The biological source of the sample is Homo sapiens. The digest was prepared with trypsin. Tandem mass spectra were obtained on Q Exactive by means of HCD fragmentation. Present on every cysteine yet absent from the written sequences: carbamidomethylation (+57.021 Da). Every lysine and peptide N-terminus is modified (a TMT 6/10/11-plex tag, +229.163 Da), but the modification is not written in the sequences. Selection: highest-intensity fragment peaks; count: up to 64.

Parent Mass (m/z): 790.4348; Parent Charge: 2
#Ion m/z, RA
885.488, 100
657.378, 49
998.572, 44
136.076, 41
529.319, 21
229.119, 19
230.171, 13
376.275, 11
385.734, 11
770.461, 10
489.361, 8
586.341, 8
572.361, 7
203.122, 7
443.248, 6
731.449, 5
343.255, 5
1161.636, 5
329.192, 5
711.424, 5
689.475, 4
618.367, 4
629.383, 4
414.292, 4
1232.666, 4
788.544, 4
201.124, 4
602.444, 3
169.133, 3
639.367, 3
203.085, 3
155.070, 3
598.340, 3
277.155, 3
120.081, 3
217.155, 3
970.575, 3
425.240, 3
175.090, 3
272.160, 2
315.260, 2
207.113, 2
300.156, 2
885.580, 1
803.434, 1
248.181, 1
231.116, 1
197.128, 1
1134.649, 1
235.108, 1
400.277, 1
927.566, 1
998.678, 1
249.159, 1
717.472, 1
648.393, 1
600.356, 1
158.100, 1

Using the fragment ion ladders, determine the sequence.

Precursor: m/z 790.4348; charge: 2+; neutral mass: 1578.855 Da.

b ions: N-terminus first, starting mass one proton (1.007):
b1 343.255: +342.248 = L/I with the terminal +229.16
b2 414.292: +71.037 = A
b3 529.319: +115.027 = D
b4 586.341: +57.022 = G
b5 657.378: +71.037 = A
b6 770.461: +113.083 = L/I
b7 885.488: +115.027 = D
b8 998.572: +113.084 = L/I
b9 1161.636: +163.064 = Y
b10 1232.666: +71.030 = A
MH+ minus water minus the last b ion: 329.19 = an open gap

Reading, N- to C-terminus: LADGALDLYA[329.19 Da] (unresolved stretches are given as masses). L is written for L/I.

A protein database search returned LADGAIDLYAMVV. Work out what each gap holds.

329.19 = MVV (calculated 329.177)
The peptide's calculated mass is 1578.853 Da.

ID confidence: 0.99
Fragment matches:
217.155	y2 +VV
343.255	b1 +L
414.292	b2 +A
529.319	b3 +D
586.341	b4 +G
657.378	b5 +A
770.461	b6 +I
885.488	b7 +D
998.572	b8 +L
1161.636	b9 +Y
1232.666	b10 +A
639.367	b5-H2O
315.260	a1
629.383	a5
970.575	a8
175.090	int AM-CO
201.124	int ID-CO
203.085	int AM
203.122	int MV-CO
207.113	int YA-CO
229.119	int ID
231.116	int MV
235.108	int YA
249.159	int LY-CO
277.155	int LY
300.156	int AID
136.076	imm Y
230.171	intact tag